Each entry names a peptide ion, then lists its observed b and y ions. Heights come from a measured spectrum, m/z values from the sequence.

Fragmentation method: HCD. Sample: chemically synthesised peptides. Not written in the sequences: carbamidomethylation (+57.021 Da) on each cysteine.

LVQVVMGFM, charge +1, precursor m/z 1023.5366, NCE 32
213.160, 13 [b_2];
297.127, 12 [y_2];
341.218, 100 [b_3];
440.287, 48 [b_4];
539.355, 12 [b_5]

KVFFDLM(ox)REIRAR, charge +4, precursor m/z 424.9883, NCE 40
175.119, 32 [y_1];
201.632, 2 [y_3^2+];
228.171, 4 [b_2];
246.156, 13 [y_2];
258.174, 100 [y_4^2+];
322.696, 3 [y_5^2+];
354.206, 7 [y_8^3+];
375.239, 1 [b_3];
400.746, 3 [y_6^2+];
441.571, 2 [y_10^3+];
490.594, 9 [y_11^3+];
515.341, 2 [y_4];
523.617, 2 [y_12^3+];
530.806, 3 [y_8^2+];
588.319, 4 [y_9^2+];
637.334, 2 [b_5];
644.384, 5 [y_5];
661.854, 4 [y_10^2+];
735.388, 3 [y_11^2+]

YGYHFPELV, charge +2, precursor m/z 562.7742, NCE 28
118.086, 34 [y_1];
221.092, 3 [b_2];
231.170, 26 [y_2];
334.645, 1 [b_5^2+];
383.171, 2 [b_6^2+];
447.693, 17 [b_7^2+];
457.266, 5 [y_4];
481.243, 6 [y_8^2+];
504.235, 8 [b_8^2+];
521.214, 11 [b_4];
604.334, 2 [y_5];
668.283, 47 [b_5];
765.336, 4 [b_6];
894.378, 100 [b_7];
904.456, 2 [y_7];
961.478, 5 [y_8];
1007.462, 48 [b_8]

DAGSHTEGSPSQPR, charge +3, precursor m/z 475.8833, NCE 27
175.119, 5 [y_1];
187.071, 23 [b_2];
244.093, 2 [b_3];
272.172, 18 [y_2];
292.661, 88 [y_5^2+];
336.177, 3 [y_6^2+];
378.151, 3 [b_8^2+];
400.230, 15 [y_3];
421.667, 5 [b_9^2+];
468.184, 5 [b_5];
487.262, 34 [y_4];
548.263, 11 [y_10^2+];
569.231, 6 [b_6];
584.315, 83 [y_5];
591.779, 5 [y_11^2+];
620.289, 100 [y_12^2+];
655.808, 12 [y_13^2+];
671.347, 5 [y_6];
698.274, 4 [b_7];
728.369, 14 [y_7];
755.295, 16 [b_8];
842.328, 24 [b_9];
857.411, 9 [y_8];
958.459, 9 [y_9]

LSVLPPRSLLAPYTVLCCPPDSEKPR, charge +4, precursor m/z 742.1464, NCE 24
175.119, 5 [y_1];
201.123, 25 [b_2];
272.172, 6 [y_2];
300.192, 21 [b_3];
413.276, 12 [b_4];
463.241, 21 [y_8^2+];
538.845, 4 [b_10^2+];
543.256, 4 [y_9^2+];
574.364, 8 [b_11^2+];
606.955, 34 [y_15^3+];
623.271, 12 [y_10^2+];
679.813, 17 [y_11^2+];
729.347, 13 [y_12^2+];
779.871, 17 [y_13^2+];
819.419, 9 [y_21^3+];
828.421, 7 [y_7];
851.770, 100 [y_22^3+];
861.403, 10 [y_14^2+];
889.465, 43 [y_23^3+];
909.929, 21 [y_15^2+];
922.487, 44 [y_24^3+];
925.474, 20 [y_8];
951.498, 20 [y_25^3+];
1147.720, 20 [b_11]

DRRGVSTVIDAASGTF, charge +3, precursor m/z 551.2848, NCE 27
166.086, 100 [y_1];
267.134, 23 [y_2];
324.155, 4 [y_3];
411.187, 3 [y_4];
428.236, 2 [b_3];
436.241, 4 [b_8^2+];
492.783, 8 [b_9^2+];
550.296, 48 [b_10^2+];
585.815, 35 [b_11^2+];
621.333, 82 [b_12^2+];
664.849, 62 [b_13^2+];
671.358, 2 [b_6];
693.360, 94 [b_14^2+];
743.884, 95 [b_15^2+]

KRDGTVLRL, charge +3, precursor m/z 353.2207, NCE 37
132.102, 3 [y_1];
200.619, 1 [b_3^2+];
229.130, 4 [b_4^2+];
285.203, 3 [b_2];
288.203, 100 [y_2];
400.230, 6 [b_3];
401.287, 73 [y_3];
457.252, 4 [b_4];
465.280, 3 [y_8^2+];
500.355, 27 [y_4];
558.299, 2 [b_5];
601.403, 2 [y_5];
658.425, 3 [y_6]

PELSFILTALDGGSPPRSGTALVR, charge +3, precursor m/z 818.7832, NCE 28
175.119, 5 [y_1];
227.103, 73 [b_2];
340.187, 48 [b_3];
427.219, 20 [b_4];
527.312, 13 [y_10^2+];
570.828, 2 [y_11^2+];
574.287, 24 [b_5];
599.339, 3 [y_12^2+];
616.378, 1 [y_6];
627.849, 41 [y_13^2+];
685.363, 20 [y_14^2+];
687.371, 24 [b_6];
703.410, 1 [y_7];
741.905, 28 [y_15^2+];
777.423, 38 [y_16^2+];
800.455, 11 [b_7];
827.947, 82 [y_17^2+];
876.470, 1 [b_17^2+];
884.489, 100 [y_18^2+];
901.503, 4 [b_8];
941.031, 58 [y_19^2+];
972.540, 3 [b_9];
1014.565, 32 [y_20^2+];
1053.616, 1 [y_10];
1058.081, 45 [y_21^2+];
1085.624, 1 [b_10];
1114.624, 43 [y_22^2+];
1179.145, 9 [y_23^2+];
1200.651, 2 [b_11];
1254.691, 1 [y_13];
1401.726, 1 [b_14]

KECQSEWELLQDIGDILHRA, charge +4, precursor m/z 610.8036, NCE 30
246.156, 17 [y_2];
258.145, 6 [b_2];
305.195, 6 [y_5^2+];
317.137, 7 [b_5^2+];
383.215, 38 [y_3];
391.219, 17 [y_7^2+];
417.567, 6 [y_11^3+];
447.761, 22 [y_8^2+];
455.261, 11 [y_12^3+];
474.698, 9 [b_7^2+];
496.299, 28 [y_4];
505.275, 40 [y_9^2+];
539.219, 24 [b_8^2+];
546.234, 12 [b_4];
560.302, 50 [y_14^3+];
569.304, 84 [y_10^2+];
595.761, 11 [b_9^2+];
609.383, 22 [y_5];
625.846, 100 [y_11^2+];
633.266, 11 [b_5];
682.388, 84 [y_12^2+];
724.410, 20 [y_6];
746.910, 45 [y_13^2+];
762.309, 74 [b_6];
781.432, 75 [y_7];
839.949, 22 [y_14^2+];
894.516, 26 [y_8];
948.388, 40 [b_7];
1009.543, 35 [y_9];
1077.431, 45 [b_8];
1190.515, 14 [b_9]

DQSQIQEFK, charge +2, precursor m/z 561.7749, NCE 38
147.113, 55 [y_1];
244.093, 100 [b_2];
294.181, 99 [y_2];
331.125, 15 [b_3];
423.224, 40 [y_3];
459.183, 4 [b_4];
551.282, 48 [y_4];
572.267, 2 [b_5];
664.366, 50 [y_5];
792.425, 11 [y_6];
879.457, 48 [y_7]